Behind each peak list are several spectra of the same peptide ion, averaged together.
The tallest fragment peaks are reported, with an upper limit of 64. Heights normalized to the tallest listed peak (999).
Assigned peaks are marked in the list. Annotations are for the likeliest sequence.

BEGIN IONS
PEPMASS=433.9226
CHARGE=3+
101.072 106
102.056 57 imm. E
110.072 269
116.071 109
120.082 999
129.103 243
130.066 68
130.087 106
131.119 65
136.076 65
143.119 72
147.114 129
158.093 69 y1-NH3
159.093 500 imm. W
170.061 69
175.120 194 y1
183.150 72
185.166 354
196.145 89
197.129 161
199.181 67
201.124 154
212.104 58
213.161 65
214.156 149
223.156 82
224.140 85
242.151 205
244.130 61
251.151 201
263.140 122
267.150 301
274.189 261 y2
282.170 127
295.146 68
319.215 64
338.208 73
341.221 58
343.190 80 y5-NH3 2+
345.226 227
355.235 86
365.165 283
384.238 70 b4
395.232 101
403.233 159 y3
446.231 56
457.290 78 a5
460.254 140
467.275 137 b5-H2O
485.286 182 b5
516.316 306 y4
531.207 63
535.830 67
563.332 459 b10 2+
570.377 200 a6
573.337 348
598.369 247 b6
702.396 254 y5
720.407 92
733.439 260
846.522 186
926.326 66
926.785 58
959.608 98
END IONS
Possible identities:
  RGVATLWLEVR 0.99
PTMs: none
Calculated monoisotopic mass: 1298.7459 Da
Intensity explained: 32%
Cleavages seen: 7 of 10
Protein: [Ribosomal protein bS18]-alanine N-acetyltransferase (rimI, P0A944)
Residues the ladder does not order: R1-A4

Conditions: The sample was sourced from Escherichia coli. MS2 fragmentation method: HCD.